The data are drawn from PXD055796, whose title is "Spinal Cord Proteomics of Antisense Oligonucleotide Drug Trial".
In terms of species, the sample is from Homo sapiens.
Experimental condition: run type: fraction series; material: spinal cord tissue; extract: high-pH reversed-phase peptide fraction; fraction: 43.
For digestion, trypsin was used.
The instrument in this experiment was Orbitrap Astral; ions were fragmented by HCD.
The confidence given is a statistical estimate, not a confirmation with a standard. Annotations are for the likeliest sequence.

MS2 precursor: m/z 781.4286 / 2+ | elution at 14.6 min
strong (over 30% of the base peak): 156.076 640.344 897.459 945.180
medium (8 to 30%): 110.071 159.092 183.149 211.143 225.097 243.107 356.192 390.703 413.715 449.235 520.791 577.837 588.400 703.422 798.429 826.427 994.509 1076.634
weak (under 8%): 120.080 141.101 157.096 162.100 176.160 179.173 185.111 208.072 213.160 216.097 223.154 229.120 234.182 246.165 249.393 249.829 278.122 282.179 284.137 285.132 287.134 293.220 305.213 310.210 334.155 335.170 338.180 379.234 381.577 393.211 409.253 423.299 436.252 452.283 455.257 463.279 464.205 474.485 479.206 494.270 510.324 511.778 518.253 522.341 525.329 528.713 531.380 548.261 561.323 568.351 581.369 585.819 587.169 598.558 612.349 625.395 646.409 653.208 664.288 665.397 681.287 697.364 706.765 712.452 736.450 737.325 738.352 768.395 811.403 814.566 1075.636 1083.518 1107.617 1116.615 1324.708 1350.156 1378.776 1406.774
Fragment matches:
- imm(H), 110.071
- imm(F), 120.080
- y1, 156.076
- imm(W), 159.092
- internal-PL-28, 183.149
- internal-PL, 211.143
- internal-LV, 213.160
- y2-18, 225.097
- y2, 243.107
- internal-APL, 282.179
- tag ion, 305.213
- internal-PLV, 310.210
- internal-FW, 334.155
- y3-18, 338.180
- y3, 356.192
- internal-PLVL, 423.299
- b1, 436.252
- y4, 455.257
- internal-PLVLS, 510.324
- y5, 568.351
- a3, 612.349
- b3, 640.344
- y6, 665.397
- a4, 798.429
- b4, 826.427
- b5, 897.459
- b6, 994.509
- b7, 1107.617
- a10, 1378.776
- b10, 1406.774
Matches:
- (+304.21)-MGFWAPLVLSH [very high]
Modified residues: a TMTpro tag on the N-terminus
Calculated monoisotopic mass: 1560.8447 Da
Share of listed intensity explained: 55%
Specificity: one end was not made by the enzyme
Order not fixed by the main ion series: G2-F3